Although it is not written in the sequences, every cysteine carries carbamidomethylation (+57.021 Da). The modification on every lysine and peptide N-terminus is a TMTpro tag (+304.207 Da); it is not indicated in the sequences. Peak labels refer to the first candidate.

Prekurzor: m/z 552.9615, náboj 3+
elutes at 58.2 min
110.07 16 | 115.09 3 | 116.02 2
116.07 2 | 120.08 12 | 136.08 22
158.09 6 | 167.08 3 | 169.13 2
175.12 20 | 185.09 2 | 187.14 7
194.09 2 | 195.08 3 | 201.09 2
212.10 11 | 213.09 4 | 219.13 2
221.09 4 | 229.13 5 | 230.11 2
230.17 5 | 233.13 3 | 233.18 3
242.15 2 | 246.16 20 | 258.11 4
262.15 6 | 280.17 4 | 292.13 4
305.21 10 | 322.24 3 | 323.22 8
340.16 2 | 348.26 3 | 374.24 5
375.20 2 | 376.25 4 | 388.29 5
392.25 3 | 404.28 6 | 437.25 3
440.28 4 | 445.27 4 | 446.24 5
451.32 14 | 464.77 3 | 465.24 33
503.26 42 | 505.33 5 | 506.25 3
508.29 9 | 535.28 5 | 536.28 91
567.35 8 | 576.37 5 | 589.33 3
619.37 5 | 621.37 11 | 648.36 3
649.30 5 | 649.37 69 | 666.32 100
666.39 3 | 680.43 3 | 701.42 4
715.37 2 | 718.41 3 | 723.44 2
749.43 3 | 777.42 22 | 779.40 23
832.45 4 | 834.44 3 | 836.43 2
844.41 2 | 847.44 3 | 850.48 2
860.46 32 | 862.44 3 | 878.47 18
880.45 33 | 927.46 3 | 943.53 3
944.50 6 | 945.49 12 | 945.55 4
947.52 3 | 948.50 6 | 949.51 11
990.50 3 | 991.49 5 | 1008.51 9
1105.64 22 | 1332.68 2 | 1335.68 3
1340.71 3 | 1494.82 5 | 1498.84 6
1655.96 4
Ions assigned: 136.08 imm Y, 158.09 y1-NH3, 175.12 y1, 201.09 int(AE), 212.10 int(QT-H2O), 221.09 int(YG), 229.13 y2-NH3, 230.11 int(QT), 242.15 int(LQ), 246.16 y2, 258.11 int(GAE), 292.13 int(YGA), 305.21 tag ion, 375.20 y3, 437.25 a1, 446.24 y4, 465.24 b1, 503.26 y5, 508.29 a2, 536.28 b2, 621.37 a3, 649.30 y6-NH3, 649.37 b3, 666.32 y6, 749.43 a4, 777.42 b4, 779.40 y7, 850.48 a5, 860.46 b5-H2O, 862.44 y8-H2O, 878.47 b5, 880.45 y8, 990.50 y9-H2O, 991.49 y9-NH3, 1008.51 y9
Suggested sequence: CALQTIYGAEAR
ID confidence: high
Calculated mass: 1655.8626 Da; Error: +0.1 ppm; Bonds covered: 11 of 11; Organism: Rattus norvegicus; Precursor neutral mass: 1655.863 Da; Termini: one end was not made by the enzyme; Residues the ladder does not order: none

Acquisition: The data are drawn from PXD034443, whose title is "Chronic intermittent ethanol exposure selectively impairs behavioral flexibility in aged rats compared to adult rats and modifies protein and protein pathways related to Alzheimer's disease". Organism(s): Rattus norvegicus. Experimental condition: material: hippocampus; time: aged (70 weeks old at start); tmt mix: ethanol gavage and water gavage rats; fraction: 4. Cleaved with trypsin. MS/MS acquired on Q Exactive HF.